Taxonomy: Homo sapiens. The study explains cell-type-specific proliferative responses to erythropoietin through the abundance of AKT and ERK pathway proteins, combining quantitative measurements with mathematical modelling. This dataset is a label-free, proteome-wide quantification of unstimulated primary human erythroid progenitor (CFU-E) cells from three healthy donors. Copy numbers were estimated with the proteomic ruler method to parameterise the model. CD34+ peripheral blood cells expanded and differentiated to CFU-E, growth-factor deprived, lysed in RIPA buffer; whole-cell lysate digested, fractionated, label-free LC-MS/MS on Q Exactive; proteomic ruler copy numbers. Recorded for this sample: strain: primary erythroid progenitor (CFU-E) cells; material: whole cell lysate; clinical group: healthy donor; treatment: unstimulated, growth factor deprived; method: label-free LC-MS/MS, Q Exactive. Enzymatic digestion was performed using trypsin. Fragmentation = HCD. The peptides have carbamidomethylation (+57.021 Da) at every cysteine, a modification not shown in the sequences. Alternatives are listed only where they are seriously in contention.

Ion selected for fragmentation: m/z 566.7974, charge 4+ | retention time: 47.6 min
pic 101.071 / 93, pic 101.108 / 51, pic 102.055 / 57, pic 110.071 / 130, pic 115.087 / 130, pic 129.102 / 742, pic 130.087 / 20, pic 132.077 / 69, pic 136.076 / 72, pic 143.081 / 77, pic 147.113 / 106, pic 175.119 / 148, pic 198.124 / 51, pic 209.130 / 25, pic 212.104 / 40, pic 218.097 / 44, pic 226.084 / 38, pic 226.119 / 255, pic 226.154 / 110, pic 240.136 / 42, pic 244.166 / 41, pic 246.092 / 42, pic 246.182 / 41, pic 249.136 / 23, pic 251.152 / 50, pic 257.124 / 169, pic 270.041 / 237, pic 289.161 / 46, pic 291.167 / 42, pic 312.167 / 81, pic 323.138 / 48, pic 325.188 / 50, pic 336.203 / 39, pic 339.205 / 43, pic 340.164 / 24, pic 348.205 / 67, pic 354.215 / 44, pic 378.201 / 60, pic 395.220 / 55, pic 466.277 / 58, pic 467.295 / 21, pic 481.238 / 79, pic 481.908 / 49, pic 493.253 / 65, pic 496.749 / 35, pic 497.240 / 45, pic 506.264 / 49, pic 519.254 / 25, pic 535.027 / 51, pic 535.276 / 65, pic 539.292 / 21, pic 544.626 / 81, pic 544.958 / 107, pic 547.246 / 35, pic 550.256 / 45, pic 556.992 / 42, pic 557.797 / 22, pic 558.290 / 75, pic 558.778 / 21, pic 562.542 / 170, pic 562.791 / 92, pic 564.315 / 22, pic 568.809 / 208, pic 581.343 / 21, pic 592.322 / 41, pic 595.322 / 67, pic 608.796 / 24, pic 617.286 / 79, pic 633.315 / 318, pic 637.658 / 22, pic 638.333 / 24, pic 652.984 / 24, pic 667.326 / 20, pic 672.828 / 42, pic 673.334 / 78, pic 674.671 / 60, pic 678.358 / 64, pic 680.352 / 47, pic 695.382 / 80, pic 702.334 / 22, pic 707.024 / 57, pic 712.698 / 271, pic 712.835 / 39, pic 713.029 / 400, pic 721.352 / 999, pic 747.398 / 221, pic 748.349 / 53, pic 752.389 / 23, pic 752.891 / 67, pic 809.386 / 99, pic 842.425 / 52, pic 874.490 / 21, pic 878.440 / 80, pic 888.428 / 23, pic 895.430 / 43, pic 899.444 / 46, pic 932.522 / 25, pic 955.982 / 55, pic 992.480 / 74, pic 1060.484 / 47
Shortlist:
1) KPQLNNKPQRPSQN[+0.9840]GCQIR [0.98]
Elemental formula: C93H158N34O30S | Calculated mass: 2263.1604 Da | Precursor error: +0.0 ppm | Bond coverage: 13 of 18 | Protein match: Paired amphipathic helix protein Sin3a (SIN3A, Q96ST3)
Fragment assignments:
ion	m/z
imm. Q	101.071
a1	101.108
y1	175.119
b2-17	209.130
b2	226.154
b3-18	336.203
int PQL	339.205
b3	354.215
b4	467.295
y12(3+)	481.238
b14(3+)	544.626
b14(3+) isotope	544.958
p-17(4+)	562.542
p-17(4+) isotope	562.791
b5-17	564.315
b5	581.343
y10(2+)	608.796
y5	633.315
y16(3+)	637.658
y11(2+)	672.828
b6-17	678.358
y17(3+)	680.352
b6	695.382
y18(3+)	712.698
y12-17(2+)	712.835
y18(3+) isotope	713.029
y12(2+)	721.352
y6	748.349
y14(2+)	842.425
y15(2+)	899.444
y16(2+)	955.982
y9	1060.484